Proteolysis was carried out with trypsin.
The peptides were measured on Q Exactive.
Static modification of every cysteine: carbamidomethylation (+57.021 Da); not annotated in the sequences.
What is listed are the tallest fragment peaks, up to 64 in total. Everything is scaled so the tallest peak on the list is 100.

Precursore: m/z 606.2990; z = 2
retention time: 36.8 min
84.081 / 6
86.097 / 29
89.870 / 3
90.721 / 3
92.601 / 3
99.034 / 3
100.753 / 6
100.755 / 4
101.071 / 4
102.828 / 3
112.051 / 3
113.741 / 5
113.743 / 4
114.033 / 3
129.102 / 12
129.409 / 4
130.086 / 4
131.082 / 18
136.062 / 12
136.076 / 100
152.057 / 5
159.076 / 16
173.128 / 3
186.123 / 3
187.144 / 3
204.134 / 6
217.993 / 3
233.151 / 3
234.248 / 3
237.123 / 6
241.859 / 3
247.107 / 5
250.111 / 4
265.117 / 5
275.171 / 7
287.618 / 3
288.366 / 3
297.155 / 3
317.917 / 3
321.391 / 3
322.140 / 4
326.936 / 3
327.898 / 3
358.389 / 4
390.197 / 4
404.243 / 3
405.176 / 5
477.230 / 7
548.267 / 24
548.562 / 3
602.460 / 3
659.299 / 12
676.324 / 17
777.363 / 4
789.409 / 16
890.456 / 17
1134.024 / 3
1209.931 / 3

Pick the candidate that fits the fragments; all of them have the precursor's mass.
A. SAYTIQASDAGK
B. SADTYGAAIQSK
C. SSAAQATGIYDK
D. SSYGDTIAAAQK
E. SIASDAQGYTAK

A, that is, SAYTIQASDAGK. For the b and y ions, the match counts are 10 for A, 1 for B, 0 for C, 1 for D and 0 for E.

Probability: 99%
Fragment annotation: 84.081 (Imm-K-NH3); 86.097 (Imm-L/I); 101.071 (Imm-Q); 129.102 (y1-H2O); 130.086 (y1-NH3); 131.082 (a2); 136.076 (Imm-Y); 159.076 (b2); 186.123 (y2-H2O); 204.134 (y2); 237.123 (int. YT-CO); 247.107 (int. YT-H2O); 265.117 (int. YT); 275.171 (y3); 322.140 (b3); 390.197 (y4); 405.176 (b4-H2O); 477.230 (y5); 548.267 (y6); 659.299 (y7-NH3); 676.324 (y7); 789.409 (y8); 890.456 (y9)